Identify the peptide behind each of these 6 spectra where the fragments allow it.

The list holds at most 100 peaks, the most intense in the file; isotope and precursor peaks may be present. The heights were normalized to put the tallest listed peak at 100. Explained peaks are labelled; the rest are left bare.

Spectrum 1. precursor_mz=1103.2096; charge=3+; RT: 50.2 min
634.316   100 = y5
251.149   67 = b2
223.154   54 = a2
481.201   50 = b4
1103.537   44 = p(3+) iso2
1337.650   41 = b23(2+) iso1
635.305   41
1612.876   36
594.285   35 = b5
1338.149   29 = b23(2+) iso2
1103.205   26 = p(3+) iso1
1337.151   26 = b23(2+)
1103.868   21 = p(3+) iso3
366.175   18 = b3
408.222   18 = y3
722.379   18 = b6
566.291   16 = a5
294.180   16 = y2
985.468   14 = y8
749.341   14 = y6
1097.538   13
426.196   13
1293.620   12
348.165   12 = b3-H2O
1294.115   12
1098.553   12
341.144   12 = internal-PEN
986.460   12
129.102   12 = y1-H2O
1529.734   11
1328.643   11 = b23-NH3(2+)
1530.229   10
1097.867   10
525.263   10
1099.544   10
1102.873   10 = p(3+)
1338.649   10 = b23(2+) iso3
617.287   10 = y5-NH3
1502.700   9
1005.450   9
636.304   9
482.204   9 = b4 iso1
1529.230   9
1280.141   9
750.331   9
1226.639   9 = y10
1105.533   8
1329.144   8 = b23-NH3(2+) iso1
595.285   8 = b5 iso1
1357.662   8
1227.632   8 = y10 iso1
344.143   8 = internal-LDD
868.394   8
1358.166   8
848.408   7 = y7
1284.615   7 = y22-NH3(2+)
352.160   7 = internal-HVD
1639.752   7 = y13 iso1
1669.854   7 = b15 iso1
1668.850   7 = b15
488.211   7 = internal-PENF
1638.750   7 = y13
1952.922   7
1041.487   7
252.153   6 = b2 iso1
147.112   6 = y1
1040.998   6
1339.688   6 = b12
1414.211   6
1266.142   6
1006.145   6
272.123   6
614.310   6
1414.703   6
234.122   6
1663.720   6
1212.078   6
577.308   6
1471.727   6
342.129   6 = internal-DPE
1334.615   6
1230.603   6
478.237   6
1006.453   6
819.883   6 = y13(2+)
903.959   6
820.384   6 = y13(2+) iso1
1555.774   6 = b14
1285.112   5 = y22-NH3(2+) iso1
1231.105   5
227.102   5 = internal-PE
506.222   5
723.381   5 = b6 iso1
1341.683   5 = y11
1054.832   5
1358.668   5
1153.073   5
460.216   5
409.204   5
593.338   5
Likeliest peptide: HLDDLKGTFAQLSELHC(+57.02)DKLHVDPENFK picked at isotope +1 (moderate); alternatively HLDDLKGTFAQ(+0.98)LSELHC(+57.02)DKLHVDPENFK (very weak)

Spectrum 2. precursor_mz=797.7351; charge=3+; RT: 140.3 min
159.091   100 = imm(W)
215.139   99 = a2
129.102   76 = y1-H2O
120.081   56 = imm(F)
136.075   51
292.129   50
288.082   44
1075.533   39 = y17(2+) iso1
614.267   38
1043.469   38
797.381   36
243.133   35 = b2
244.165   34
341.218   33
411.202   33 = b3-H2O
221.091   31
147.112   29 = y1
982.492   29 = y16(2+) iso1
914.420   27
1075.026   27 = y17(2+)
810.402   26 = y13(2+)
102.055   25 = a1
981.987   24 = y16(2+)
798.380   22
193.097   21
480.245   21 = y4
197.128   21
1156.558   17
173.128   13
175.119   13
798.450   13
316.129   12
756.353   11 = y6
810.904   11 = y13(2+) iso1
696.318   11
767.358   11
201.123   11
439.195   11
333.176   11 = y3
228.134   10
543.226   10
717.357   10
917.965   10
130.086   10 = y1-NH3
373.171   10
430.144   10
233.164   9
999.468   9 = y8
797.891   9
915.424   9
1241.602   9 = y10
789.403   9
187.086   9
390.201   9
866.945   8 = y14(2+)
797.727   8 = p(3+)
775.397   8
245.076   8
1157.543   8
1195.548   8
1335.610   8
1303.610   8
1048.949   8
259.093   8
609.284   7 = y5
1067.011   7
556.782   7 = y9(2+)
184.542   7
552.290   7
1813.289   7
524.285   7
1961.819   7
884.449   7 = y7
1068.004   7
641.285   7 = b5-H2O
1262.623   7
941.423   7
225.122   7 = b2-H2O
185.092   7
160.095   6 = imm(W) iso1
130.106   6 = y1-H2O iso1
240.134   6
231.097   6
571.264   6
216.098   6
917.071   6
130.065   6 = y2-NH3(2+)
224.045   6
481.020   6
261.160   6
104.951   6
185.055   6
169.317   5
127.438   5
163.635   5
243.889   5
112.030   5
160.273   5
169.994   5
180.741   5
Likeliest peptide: ELWETLHQLEIDKFEFGEK (very strong)
Theoretical neutral mass: 2390.1794 Da
Share of listed intensity explained: 45%

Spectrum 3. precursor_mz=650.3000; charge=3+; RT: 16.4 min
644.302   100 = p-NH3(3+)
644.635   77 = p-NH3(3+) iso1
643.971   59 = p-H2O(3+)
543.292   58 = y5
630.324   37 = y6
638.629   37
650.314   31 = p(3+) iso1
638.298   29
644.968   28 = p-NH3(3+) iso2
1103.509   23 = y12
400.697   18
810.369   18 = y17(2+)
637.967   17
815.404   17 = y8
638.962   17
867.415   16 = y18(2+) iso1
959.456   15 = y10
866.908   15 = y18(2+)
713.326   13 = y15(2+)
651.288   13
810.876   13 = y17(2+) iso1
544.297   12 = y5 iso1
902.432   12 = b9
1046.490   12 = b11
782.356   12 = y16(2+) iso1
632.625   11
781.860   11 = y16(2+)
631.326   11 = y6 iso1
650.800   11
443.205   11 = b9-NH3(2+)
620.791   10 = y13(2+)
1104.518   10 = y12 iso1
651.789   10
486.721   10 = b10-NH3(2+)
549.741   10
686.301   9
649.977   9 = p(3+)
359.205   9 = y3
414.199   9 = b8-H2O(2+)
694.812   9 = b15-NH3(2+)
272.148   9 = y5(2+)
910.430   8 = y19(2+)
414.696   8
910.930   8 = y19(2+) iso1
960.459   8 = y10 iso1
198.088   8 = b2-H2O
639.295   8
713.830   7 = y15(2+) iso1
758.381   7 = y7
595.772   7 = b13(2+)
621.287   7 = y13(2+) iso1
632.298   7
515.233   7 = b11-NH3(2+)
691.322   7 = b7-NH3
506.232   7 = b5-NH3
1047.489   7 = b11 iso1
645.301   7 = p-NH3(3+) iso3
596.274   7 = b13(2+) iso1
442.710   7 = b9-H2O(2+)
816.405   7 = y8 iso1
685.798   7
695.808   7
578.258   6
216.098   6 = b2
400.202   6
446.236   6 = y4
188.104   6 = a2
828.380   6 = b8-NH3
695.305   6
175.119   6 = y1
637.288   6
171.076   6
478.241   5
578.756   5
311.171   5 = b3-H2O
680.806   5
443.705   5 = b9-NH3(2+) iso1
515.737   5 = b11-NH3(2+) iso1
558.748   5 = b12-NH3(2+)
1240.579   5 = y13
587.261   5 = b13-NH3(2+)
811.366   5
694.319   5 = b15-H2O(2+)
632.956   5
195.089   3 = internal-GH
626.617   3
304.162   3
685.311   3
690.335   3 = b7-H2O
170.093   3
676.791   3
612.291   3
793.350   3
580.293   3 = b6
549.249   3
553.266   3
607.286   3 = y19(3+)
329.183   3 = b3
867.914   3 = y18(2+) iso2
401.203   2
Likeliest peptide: QSLGHGQHGSGSGQSPSPSR picked at isotope +1 (strong)
Theoretical neutral mass: 1946.8943 Da
Share of listed intensity explained: 74%

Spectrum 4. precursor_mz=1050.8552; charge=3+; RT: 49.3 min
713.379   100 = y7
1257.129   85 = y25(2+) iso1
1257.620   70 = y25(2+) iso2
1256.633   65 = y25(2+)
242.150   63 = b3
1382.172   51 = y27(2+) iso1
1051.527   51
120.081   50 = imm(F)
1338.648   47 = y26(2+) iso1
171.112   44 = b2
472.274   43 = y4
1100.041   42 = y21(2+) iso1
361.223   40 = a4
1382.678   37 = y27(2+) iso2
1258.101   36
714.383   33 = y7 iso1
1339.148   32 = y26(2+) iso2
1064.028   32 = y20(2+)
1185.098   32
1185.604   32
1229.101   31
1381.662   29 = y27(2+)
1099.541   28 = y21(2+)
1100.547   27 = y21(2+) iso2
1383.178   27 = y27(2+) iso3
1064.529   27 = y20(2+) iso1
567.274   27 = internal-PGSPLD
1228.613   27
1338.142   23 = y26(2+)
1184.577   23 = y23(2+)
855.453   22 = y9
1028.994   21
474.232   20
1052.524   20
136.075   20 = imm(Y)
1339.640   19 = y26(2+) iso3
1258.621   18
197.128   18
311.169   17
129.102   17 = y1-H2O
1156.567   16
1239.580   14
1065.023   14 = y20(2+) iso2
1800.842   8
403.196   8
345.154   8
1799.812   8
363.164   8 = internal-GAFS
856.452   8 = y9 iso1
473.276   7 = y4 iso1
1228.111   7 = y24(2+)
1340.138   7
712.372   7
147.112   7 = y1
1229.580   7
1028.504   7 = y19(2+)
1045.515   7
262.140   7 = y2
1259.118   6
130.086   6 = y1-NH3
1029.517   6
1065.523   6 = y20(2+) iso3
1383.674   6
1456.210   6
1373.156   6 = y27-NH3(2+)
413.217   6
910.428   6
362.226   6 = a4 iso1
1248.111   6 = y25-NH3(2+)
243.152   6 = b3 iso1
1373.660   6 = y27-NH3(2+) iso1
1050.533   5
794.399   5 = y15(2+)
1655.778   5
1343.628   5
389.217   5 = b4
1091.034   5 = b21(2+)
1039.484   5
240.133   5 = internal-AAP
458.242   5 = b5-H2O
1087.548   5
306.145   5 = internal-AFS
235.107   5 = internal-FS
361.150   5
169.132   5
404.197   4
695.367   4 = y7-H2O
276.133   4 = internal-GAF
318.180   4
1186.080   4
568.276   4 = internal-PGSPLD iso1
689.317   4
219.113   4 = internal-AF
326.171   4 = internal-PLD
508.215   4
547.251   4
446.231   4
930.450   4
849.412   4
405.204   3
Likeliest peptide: IGAFSYGSGLAASFFSFRVSQDAAPGSPLDK (very strong)
Theoretical neutral mass: 3149.5458 Da
Share of listed intensity explained: 71%

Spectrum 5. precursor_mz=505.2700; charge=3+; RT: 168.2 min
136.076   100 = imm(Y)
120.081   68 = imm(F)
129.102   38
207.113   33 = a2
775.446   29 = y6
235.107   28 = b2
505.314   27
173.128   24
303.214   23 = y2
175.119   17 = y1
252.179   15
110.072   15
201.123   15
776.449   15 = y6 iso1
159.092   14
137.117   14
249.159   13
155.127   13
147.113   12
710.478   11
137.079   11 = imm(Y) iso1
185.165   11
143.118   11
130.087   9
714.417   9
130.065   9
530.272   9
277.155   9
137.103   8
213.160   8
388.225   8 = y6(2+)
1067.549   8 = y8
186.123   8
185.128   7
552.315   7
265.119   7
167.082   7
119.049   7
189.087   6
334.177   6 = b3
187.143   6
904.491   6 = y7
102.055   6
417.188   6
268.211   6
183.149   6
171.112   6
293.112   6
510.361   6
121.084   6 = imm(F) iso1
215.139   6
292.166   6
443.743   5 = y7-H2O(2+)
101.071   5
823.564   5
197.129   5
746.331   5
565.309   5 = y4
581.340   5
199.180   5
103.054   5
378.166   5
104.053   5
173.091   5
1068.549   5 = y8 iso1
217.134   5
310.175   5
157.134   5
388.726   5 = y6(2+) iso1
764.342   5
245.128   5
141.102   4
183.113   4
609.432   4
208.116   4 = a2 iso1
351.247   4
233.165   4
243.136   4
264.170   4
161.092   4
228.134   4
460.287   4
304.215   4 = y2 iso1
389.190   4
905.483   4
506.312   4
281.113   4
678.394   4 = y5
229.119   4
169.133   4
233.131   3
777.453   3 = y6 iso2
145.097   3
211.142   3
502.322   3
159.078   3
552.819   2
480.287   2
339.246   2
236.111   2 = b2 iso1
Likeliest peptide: YAVLYQ(+0.98)PLFDKR (strong)
Theoretical neutral mass: 1512.7977 Da
Share of listed intensity explained: 41%

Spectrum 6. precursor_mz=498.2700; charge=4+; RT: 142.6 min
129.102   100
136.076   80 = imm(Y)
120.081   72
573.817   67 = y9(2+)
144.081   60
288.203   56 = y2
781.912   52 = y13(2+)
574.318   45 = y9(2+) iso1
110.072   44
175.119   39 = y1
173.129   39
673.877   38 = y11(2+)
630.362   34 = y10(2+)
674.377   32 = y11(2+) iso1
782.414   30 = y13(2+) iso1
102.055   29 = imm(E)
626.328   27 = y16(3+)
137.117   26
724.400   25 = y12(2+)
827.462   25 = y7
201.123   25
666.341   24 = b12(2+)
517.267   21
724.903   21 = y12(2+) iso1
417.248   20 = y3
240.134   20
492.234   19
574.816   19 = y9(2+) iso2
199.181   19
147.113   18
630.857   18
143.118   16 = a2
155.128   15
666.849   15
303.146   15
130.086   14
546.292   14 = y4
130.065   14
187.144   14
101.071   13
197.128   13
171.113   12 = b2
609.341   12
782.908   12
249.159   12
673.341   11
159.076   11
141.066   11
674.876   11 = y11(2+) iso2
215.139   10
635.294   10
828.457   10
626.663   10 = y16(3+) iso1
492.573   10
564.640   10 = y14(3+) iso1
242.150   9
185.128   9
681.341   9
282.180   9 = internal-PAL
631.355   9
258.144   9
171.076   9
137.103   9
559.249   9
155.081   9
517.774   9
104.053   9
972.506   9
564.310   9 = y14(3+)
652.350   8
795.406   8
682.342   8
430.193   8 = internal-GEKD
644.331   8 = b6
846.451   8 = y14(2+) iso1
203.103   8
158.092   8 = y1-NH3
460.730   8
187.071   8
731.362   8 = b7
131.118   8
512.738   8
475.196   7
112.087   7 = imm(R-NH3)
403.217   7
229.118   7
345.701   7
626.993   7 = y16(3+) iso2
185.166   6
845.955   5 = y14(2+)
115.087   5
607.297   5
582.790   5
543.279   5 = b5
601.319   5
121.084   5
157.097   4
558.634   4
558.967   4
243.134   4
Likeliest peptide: LGEKDTSLYRPALEELR (very strong)
Theoretical neutral mass: 1989.0531 Da
Share of listed intensity explained: 46%

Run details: Sample: Homo sapiens. The peptides come from proteins digested with trypsin. The experiment used HCD for fragmentation.